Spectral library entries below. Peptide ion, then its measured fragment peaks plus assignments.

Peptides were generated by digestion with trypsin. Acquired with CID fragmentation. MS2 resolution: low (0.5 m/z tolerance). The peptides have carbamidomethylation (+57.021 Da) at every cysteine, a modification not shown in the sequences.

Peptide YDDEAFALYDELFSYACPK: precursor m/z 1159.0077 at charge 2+
m/z 404.0, intensità 32 y3
m/z 474.8, intensità 22 y4
m/z 635.1, intensità 16
m/z 638.1, intensità 29 y5
m/z 725.1, intensità 44 y6
m/z 726.1, intensità 54
m/z 727.2, intensità 20
m/z 755.1, intensità 33
m/z 756.0, intensità 29
m/z 794.6, intensità 19
m/z 812.0, intensità 24 b7
m/z 868.0, intensità 27
m/z 872.1, intensità 52 y7
m/z 873.2, intensità 32 y7 iso1
m/z 874.0, intensità 23
m/z 907.2, intensità 24
m/z 925.0, intensità 76 b8
m/z 985.1, intensità 29 y8
m/z 986.4, intensità 27
m/z 1016.2, intensità 24
m/z 1041.4, intensità 24
m/z 1050.2, intensità 23
m/z 1064.6, intensità 30
m/z 1065.7, intensità 38
m/z 1070.1, intensità 27 b9-18
m/z 1087.9, intensità 25
m/z 1088.9, intensità 29
m/z 1090.5, intensità 23
m/z 1092.6, intensità 46
m/z 1096.6, intensità 26
m/z 1099.0, intensità 29
m/z 1101.3, intensità 25
m/z 1106.2, intensità 33
m/z 1111.3, intensità 26
m/z 1112.3, intensità 48
m/z 1113.3, intensità 64
m/z 1114.2, intensità 44
m/z 1115.2, intensità 27
m/z 1116.3, intensità 20
m/z 1118.2, intensità 23
m/z 1119.4, intensità 47
m/z 1120.2, intensità 30
m/z 1122.8, intensità 23
m/z 1124.2, intensità 18
m/z 1125.2, intensità 33
m/z 1126.8, intensità 32
m/z 1127.9, intensità 61
m/z 1128.7, intensità 22
m/z 1131.2, intensità 23
m/z 1131.9, intensità 20
m/z 1132.8, intensità 29
m/z 1134.3, intensità 54
m/z 1135.3, intensità 36
m/z 1137.1, intensità 29
m/z 1138.7, intensità 34
m/z 1139.6, intensità 23
m/z 1141.0, intensità 69
m/z 1142.0, intensità 56
m/z 1143.1, intensità 30
m/z 1195.3, intensità 21
m/z 1203.2, intensità 16 b10
m/z 1229.2, intensità 51 y10
m/z 1230.0, intensità 39 y10 iso1
m/z 1231.2, intensità 18
m/z 1280.9, intensità 20
m/z 1289.4, intensità 19
m/z 1332.1, intensità 29 b11
m/z 1335.3, intensità 58
m/z 1336.5, intensità 44
m/z 1337.3, intensità 21
m/z 1345.6, intensità 21
m/z 1392.1, intensità 100
m/z 1393.2, intensità 99
m/z 1394.2, intensità 68
m/z 1395.4, intensità 19
m/z 1404.3, intensità 31
m/z 1408.9, intensità 17
m/z 1421.9, intensità 20
m/z 1422.9, intensità 26
m/z 1423.7, intensità 18
m/z 1432.5, intensità 48
m/z 1444.1, intensità 21
m/z 1445.4, intensità 38 b12
m/z 1450.4, intensità 24
m/z 1466.8, intensità 17
m/z 1505.3, intensità 54 y12
m/z 1506.4, intensità 56 y12 iso1
m/z 1507.2, intensità 18
m/z 1530.3, intensità 22
m/z 1575.3, intensità 27
m/z 1576.4, intensità 57 y13
m/z 1577.2, intensità 47 y13 iso1
m/z 1578.4, intensità 40
m/z 1589.3, intensità 16
m/z 1592.2, intensità 32
m/z 1593.2, intensità 23
m/z 1723.3, intensità 20
m/z 1724.3, intensità 21
m/z 1914.3, intensità 21
m/z 1915.2, intensità 20
Est. probability: 99%

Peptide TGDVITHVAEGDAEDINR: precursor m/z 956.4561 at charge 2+
m/z 402.0, intensità 24 y3
m/z 452.1, intensità 17
m/z 517.1, intensità 15 y4
m/z 565.1, intensità 11
m/z 588.2, intensità 11
m/z 603.1, intensità 41
m/z 630.1, intensità 16
m/z 631.1, intensità 18
m/z 652.1, intensità 75
m/z 653.1, intensità 33
m/z 654.2, intensità 12
m/z 706.1, intensità 20 b7-18
m/z 707.1, intensità 14
m/z 710.1, intensità 15
m/z 713.8, intensità 22 y13^2
m/z 716.1, intensità 24
m/z 717.1, intensità 68 y6
m/z 718.1, intensità 30 y6 iso1
m/z 720.5, intensità 21
m/z 724.1, intensità 32 b7
m/z 725.1, intensità 12 b7 iso1
m/z 770.5, intensità 13
m/z 771.3, intensità 14
m/z 781.1, intensità 12
m/z 792.9, intensità 11
m/z 806.0, intensità 13
m/z 808.2, intensità 16
m/z 814.2, intensità 24
m/z 819.9, intensità 54 y15^2
m/z 821.0, intensità 39
m/z 823.2, intensità 82 b8
m/z 824.2, intensità 45 b8 iso1
m/z 825.1, intensità 16
m/z 840.1, intensità 13
m/z 841.1, intensità 76
m/z 842.1, intensità 53
m/z 845.1, intensità 24
m/z 846.2, intensità 17
m/z 878.0, intensità 17
m/z 889.1, intensità 63 y8
m/z 890.2, intensità 31 y8 iso1
m/z 891.1, intensità 13
m/z 894.1, intensità 28
m/z 895.1, intensità 18
m/z 901.7, intensità 11
m/z 903.3, intensità 12
m/z 911.9, intensità 14
m/z 916.2, intensità 30
m/z 917.2, intensità 17
m/z 921.6, intensità 23
m/z 922.3, intensità 12
m/z 924.6, intensità 20
m/z 925.7, intensità 16
m/z 927.4, intensità 17
m/z 929.5, intensità 12
m/z 930.5, intensità 23
m/z 931.2, intensità 17
m/z 936.2, intensità 11
m/z 937.3, intensità 24
m/z 938.1, intensità 28
m/z 939.0, intensità 72
m/z 939.9, intensità 65
m/z 940.6, intensità 28
m/z 947.3, intensità 27 parent-18^2
m/z 948.2, intensità 18
m/z 980.2, intensità 20
m/z 987.2, intensità 13
m/z 1018.1, intensità 23 y9
m/z 1019.1, intensità 19 y9 iso1
m/z 1023.2, intensità 31 b10
m/z 1024.2, intensità 19 b10 iso1
m/z 1025.2, intensità 15
m/z 1089.2, intensità 100 y10
m/z 1090.2, intensità 76 y10 iso1
m/z 1091.2, intensità 29
m/z 1115.2, intensità 15
m/z 1122.2, intensità 62
m/z 1123.2, intensità 46
m/z 1124.2, intensità 13
m/z 1181.2, intensità 12
m/z 1188.1, intensità 43 y11
m/z 1189.2, intensità 28 y11 iso1
m/z 1190.2, intensità 15
m/z 1195.2, intensità 23
m/z 1196.2, intensità 19
m/z 1197.3, intensità 11
m/z 1243.1, intensità 12
m/z 1244.3, intensità 19
m/z 1260.2, intensità 29
m/z 1261.1, intensità 22
m/z 1296.2, intensità 13
m/z 1325.3, intensità 31 y12
m/z 1326.2, intensità 36
m/z 1327.2, intensità 16
m/z 1426.2, intensità 29
m/z 1427.3, intensità 28
m/z 1428.3, intensità 12
m/z 1440.4, intensità 21
m/z 1510.1, intensità 12
m/z 1541.2, intensità 17
Est. probability: 99%

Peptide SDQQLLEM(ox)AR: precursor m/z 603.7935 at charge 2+
m/z 213.1, intensità 8
m/z 232.1, intensità 7
m/z 345.1, intensità 9
m/z 391.2, intensità 8
m/z 393.0, intensità 27 y3
m/z 399.2, intensità 10
m/z 404.5, intensità 7
m/z 438.9, intensità 9
m/z 439.8, intensità 19
m/z 447.1, intensità 8
m/z 457.1, intensità 8
m/z 458.9, intensità 6 b4
m/z 461.8, intensità 10
m/z 463.0, intensità 10
m/z 464.8, intensità 7
m/z 484.9, intensità 6
m/z 486.1, intensità 7
m/z 489.4, intensità 16
m/z 492.3, intensità 11
m/z 494.4, intensità 7
m/z 497.6, intensità 6
m/z 502.5, intensità 13
m/z 503.2, intensità 12
m/z 507.8, intensità 7
m/z 512.0, intensità 9
m/z 522.1, intensità 47 y4
m/z 523.1, intensità 8 y4 iso1
m/z 537.2, intensità 8
m/z 539.5, intensità 18
m/z 540.2, intensità 9
m/z 540.9, intensità 6
m/z 547.4, intensità 6
m/z 549.2, intensità 6
m/z 554.3, intensità 18
m/z 555.1, intensità 11
m/z 556.2, intensità 10
m/z 557.2, intensità 18
m/z 558.2, intensità 7
m/z 559.8, intensità 23
m/z 561.1, intensità 8
m/z 564.6, intensità 6
m/z 565.7, intensità 11
m/z 569.2, intensità 10
m/z 571.3, intensità 29
m/z 572.1, intensità 42 b5
m/z 572.9, intensità 11 b5 iso1
m/z 577.4, intensità 15
m/z 579.3, intensità 6
m/z 582.1, intensità 12
m/z 583.7, intensità 11
m/z 586.0, intensità 46
m/z 586.9, intensità 28
m/z 587.8, intensità 16
m/z 588.7, intensità 18
m/z 592.3, intensità 32
m/z 593.2, intensità 15
m/z 594.2, intensità 100
m/z 595.1, intensità 76
m/z 596.1, intensità 6
m/z 597.7, intensità 15
m/z 617.2, intensità 10 y5-18
m/z 618.2, intensità 15
m/z 619.1, intensità 7
m/z 626.3, intensità 8
m/z 635.2, intensità 30 y5
m/z 636.0, intensità 18
m/z 650.1, intensità 46
m/z 651.1, intensità 18
m/z 652.1, intensità 11
m/z 657.6, intensità 9
m/z 666.2, intensità 12
m/z 668.1, intensità 6 b6-17
m/z 685.1, intensità 16 b6
m/z 686.2, intensità 6 b6 iso1
m/z 690.0, intensità 9
m/z 721.2, intensità 12
m/z 722.1, intensità 10
m/z 728.8, intensità 13
m/z 730.9, intensità 7
m/z 734.6, intensità 9
m/z 748.2, intensità 19 y6
m/z 749.0, intensità 6 y6 iso1
m/z 750.2, intensità 6
m/z 751.1, intensità 7
m/z 757.1, intensità 8
m/z 800.0, intensità 13
m/z 808.2, intensità 22
m/z 814.1, intensità 9
m/z 818.0, intensità 10
m/z 819.1, intensità 8
m/z 832.4, intensità 9
m/z 878.2, intensità 22
m/z 879.0, intensità 10
m/z 931.2, intensità 7
m/z 961.3, intensità 7 b8
m/z 975.2, intensità 9
m/z 976.1, intensità 8
m/z 994.2, intensità 31
m/z 995.0, intensità 23
m/z 995.9, intensità 7
Est. probability: 99%

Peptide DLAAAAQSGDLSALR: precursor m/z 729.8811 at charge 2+
m/z 313.1, intensità 10
m/z 359.0, intensità 20 y3
m/z 442.0, intensità 17 b5
m/z 446.0, intensità 35 y4
m/z 475.4, intensità 24
m/z 513.0, intensità 36 b6
m/z 514.2, intensità 10
m/z 530.1, intensità 10
m/z 546.0, intensità 20
m/z 559.3, intensità 18 y5
m/z 560.2, intensità 10
m/z 580.4, intensità 31 y12^2
m/z 581.1, intensità 41
m/z 581.9, intensità 24
m/z 582.9, intensità 15
m/z 589.2, intensità 11
m/z 596.1, intensità 9
m/z 607.5, intensità 22
m/z 615.7, intensità 22
m/z 616.6, intensità 14
m/z 624.0, intensità 12 b7-17
m/z 630.2, intensità 9
m/z 637.2, intensità 30
m/z 638.0, intensità 28
m/z 638.8, intensità 21
m/z 640.9, intensità 13
m/z 644.7, intensità 12
m/z 646.1, intensità 13
m/z 650.9, intensità 13
m/z 652.1, intensità 27
m/z 654.2, intensità 12
m/z 655.2, intensità 11
m/z 656.2, intensità 10
m/z 658.2, intensità 10
m/z 659.6, intensità 11
m/z 663.6, intensità 12
m/z 665.3, intensità 12
m/z 673.4, intensità 10
m/z 675.1, intensità 19
m/z 676.4, intensità 14
m/z 681.2, intensità 26
m/z 685.0, intensità 14
m/z 689.6, intensità 11
m/z 691.7, intensità 21
m/z 693.7, intensità 10
m/z 697.8, intensità 15
m/z 698.8, intensità 40
m/z 703.1, intensità 11
m/z 704.0, intensità 10
m/z 705.6, intensità 12
m/z 707.6, intensità 23
m/z 708.8, intensità 21
m/z 710.0, intensità 32
m/z 711.3, intensità 49
m/z 712.6, intensità 61
m/z 714.1, intensità 25
m/z 715.7, intensità 17
m/z 717.0, intensità 18
m/z 718.4, intensità 21
m/z 719.4, intensità 14
m/z 720.5, intensità 100 parent-18^2
m/z 721.7, intensità 42
m/z 772.7, intensità 32
m/z 787.0, intensità 13
m/z 818.2, intensità 38 y8
m/z 819.1, intensità 28
m/z 822.3, intensità 36
m/z 823.0, intensità 23
m/z 844.5, intensità 19
m/z 845.2, intensità 37
m/z 846.1, intensità 15
m/z 858.1, intensità 22
m/z 863.7, intensità 23
m/z 873.3, intensità 41
m/z 874.1, intensità 10
m/z 889.1, intensità 9
m/z 900.3, intensità 10 b10
m/z 901.4, intensità 26
m/z 902.3, intensità 35
m/z 909.0, intensità 11
m/z 910.3, intensità 12
m/z 916.7, intensità 11
m/z 926.5, intensità 10
m/z 929.8, intensità 35
m/z 937.4, intensità 24
m/z 946.2, intensità 17 y9
m/z 947.1, intensità 17
m/z 951.2, intensità 11
m/z 971.9, intensità 9
m/z 972.8, intensità 11
m/z 1013.2, intensità 26 b11
m/z 1017.2, intensità 23 y10
m/z 1018.2, intensità 15 y10 iso1
m/z 1019.3, intensità 9
m/z 1089.5, intensità 12
m/z 1100.2, intensità 12 b12
m/z 1101.1, intensità 14
m/z 1159.2, intensità 11 y12
m/z 1160.1, intensità 17
m/z 1161.1, intensità 13
Est. probability: 98%